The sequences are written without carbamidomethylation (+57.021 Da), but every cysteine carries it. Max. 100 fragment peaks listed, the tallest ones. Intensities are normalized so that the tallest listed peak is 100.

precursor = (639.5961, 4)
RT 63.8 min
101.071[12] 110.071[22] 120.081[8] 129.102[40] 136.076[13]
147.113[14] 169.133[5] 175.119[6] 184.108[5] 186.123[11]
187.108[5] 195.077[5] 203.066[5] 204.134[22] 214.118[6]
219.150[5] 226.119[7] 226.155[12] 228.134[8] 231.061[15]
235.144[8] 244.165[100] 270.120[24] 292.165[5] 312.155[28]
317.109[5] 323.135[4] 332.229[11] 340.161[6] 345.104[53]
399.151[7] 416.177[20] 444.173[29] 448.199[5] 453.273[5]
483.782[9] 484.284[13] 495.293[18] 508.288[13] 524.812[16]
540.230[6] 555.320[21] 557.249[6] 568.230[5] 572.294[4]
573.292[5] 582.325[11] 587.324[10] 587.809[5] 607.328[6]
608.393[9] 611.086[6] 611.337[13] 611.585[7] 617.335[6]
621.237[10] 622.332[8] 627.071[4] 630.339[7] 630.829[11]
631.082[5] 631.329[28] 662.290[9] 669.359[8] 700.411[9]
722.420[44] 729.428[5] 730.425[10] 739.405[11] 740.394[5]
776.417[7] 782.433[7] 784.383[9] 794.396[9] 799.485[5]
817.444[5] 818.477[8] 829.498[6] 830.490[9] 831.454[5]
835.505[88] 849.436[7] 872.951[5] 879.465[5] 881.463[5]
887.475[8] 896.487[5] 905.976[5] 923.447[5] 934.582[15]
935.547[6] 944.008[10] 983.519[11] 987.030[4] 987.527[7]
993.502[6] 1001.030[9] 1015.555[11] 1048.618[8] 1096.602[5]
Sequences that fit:
1) NPQGGIVKQEASIHISNLNPVDPK (uncertain)
2) NPQGGIVKQEASIHLSNLNPVDPK (uncertain)
I/L variants: identical fragment masses.
Precursor neutral mass: 2554.355 Da
Ion assignments under the best match: 244.17 -> y2 | 129.10 -> y1-H2O | 312.16 -> internal PVD | 110.07 -> Imm-H | 555.32 -> y5 | 416.18 -> internal QEAS | 147.11 -> y1 | 611.34 -> y23^4+i | 101.07 -> Imm-Q | 226.16 -> y2-H2O | 739.41 -> y21^3 | 983.52 -> y9 | 944.01 -> b18^2 | 1001.03 -> b19^2 | 228.13 -> internal GGI | 669.36 -> y6 | 887.48 -> b17^2 | 611.59 -> y23^4+2i | 782.43 -> y7 | 617.34 -> y11^2 | 611.09 -> y23^4 | 340.16 -> b3 | 184.11 -> a2 | 817.44 -> y15^2 | 195.08 -> b2-NH3 | 896.49 -> y8 | 872.95 -> y16-NH3^2 | 881.46 -> y16^2 | 1096.60 -> y10 | 879.47 -> y8-NH3 | 323.14 -> b3-NH3

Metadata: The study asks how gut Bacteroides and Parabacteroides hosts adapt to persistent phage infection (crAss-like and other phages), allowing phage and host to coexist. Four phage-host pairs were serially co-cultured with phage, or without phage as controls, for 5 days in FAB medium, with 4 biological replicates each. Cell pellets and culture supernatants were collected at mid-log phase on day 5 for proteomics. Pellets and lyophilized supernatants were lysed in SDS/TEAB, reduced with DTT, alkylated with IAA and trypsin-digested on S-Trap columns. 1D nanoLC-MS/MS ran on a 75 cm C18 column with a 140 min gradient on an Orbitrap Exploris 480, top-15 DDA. Protease for the digest: trypsin. Instrument: Orbitrap Exploris 480, HCD.